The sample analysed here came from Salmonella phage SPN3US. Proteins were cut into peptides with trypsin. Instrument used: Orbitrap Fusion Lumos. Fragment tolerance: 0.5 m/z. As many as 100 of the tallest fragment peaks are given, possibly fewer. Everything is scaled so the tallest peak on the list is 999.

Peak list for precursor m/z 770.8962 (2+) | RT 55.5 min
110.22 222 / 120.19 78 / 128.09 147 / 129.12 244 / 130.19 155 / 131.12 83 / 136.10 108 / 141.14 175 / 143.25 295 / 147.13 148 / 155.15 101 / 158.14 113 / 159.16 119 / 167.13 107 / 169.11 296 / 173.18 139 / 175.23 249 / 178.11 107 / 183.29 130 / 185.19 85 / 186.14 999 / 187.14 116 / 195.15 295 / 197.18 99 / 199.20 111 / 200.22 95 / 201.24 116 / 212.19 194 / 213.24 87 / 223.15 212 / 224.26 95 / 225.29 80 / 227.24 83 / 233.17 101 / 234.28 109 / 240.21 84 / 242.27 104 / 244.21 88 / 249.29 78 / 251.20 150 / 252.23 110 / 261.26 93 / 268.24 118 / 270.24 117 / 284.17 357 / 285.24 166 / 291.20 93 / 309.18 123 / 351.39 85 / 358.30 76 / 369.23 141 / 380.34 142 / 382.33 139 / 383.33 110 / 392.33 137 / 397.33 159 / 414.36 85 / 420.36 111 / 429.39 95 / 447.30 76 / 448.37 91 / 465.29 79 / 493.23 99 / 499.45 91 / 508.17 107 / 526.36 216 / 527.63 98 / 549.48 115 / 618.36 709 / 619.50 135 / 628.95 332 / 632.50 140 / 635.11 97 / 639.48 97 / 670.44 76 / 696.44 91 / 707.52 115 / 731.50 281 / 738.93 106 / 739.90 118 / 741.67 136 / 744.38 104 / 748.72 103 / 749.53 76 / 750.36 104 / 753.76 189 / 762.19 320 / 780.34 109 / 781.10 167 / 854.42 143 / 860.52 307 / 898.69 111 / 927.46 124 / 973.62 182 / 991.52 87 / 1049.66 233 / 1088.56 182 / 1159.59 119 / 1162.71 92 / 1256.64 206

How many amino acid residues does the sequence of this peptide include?
15 amino acid residues.

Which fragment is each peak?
{"147.13": "y1", "234.28": "y2", "291.20": "y3", "392.33": "y4", "618.36": "y6", "731.50": "y7", "860.52": "y8", "973.62": "y9", "1088.56": "y10", "1159.59": "y11", "1256.64": "y12", "628.95": "y12(2+)", "186.14": "b2", "285.24": "b3", "382.33": "b4", "129.12": "y1-H2O", "169.11": "b2-NH3", "268.24": "b3-NH3", "158.14": "a2", "762.19": "parent-H2O(2+)", "619.50": "y6 13C"}

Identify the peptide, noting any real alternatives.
{"ANVPADIELPETGSK": "almost certain"}

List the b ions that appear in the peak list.
b2, b3 and b4.

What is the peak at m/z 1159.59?
The annotation at m/z 1159.59 is y11, which stands for the last 11 residues (ADIELPETGSK), charge 1+.